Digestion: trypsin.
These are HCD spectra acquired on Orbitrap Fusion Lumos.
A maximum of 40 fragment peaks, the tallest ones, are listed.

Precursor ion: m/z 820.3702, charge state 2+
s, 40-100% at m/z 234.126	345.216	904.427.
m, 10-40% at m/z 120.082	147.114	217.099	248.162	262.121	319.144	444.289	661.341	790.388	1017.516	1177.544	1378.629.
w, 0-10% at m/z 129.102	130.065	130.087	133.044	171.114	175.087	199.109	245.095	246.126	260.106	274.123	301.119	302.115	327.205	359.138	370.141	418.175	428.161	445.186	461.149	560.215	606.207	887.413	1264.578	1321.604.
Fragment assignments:
y1 +K	147.114
y2 +T	248.162
y3 +P	345.216
y4 +V	444.289
y6 +GC[Carbamidomethyl]	661.341
y7 +E	790.388
y8 +N	904.427
y9 +I	1017.516
y10 +C[Carbamidomethyl]	1177.544
y11 +S	1264.578
y12 +G	1321.604
y13 +G	1378.629
b2 +NF	262.121
b3 +G	319.144
y1-H2O	129.102
y1-NH3	130.087
y3-H2O	327.205
y8-NH3	887.413
b2-NH3	245.095
b3-NH3	302.115
b4-NH3	359.138
b5-H2O	445.186
b6-NH3	606.207
a2	234.126
int. PT-CO	171.114
int. PT	199.109
int. C[Carbamidomethyl]I	274.123
int. NEG	301.119
int. NEGC[Carbamidomethyl]	461.149
imm F	120.082
imm C(cam)	133.044
Rank 1: NFGGSC[Carbamidomethyl]INEGC[Carbamidomethyl]VPTK
Estimated confidence: near certain, 99%
Other contenders: nothing close
Modifications: carbamidomethylation on C6 and carbamidomethylation on C11 | Chemical formula: C67H106N20O24S2 | Calculated monoisotopic mass: 1638.7130 Da | Bonds covered: 12 of 14 | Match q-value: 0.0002 | Measured neutral mass: 1638.726 Da